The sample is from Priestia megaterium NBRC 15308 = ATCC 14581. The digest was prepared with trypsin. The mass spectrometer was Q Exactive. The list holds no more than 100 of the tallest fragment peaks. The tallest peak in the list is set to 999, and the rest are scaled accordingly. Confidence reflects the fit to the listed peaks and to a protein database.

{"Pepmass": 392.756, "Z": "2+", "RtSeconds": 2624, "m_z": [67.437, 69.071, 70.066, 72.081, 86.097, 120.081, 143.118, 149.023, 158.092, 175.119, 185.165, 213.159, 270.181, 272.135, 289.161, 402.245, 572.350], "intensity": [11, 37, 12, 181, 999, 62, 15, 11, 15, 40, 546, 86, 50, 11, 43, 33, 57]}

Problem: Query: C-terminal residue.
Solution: R, arginine.

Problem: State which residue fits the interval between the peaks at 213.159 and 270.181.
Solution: Difference 57.022, in line with glycine (G) (residue mass 57.021).

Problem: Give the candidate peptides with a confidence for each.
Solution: IVGLLGGR
Est. probability: 99%
Next best: none

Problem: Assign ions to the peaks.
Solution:
175.119 y1
289.161 y3
402.245 y4
572.350 y6
213.159 b2
270.181 b3
158.092 y1-NH3
272.135 y3-NH3
185.165 a2
72.081 V immonium
86.097 L/I immonium

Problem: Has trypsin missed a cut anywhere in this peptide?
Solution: No missed sites.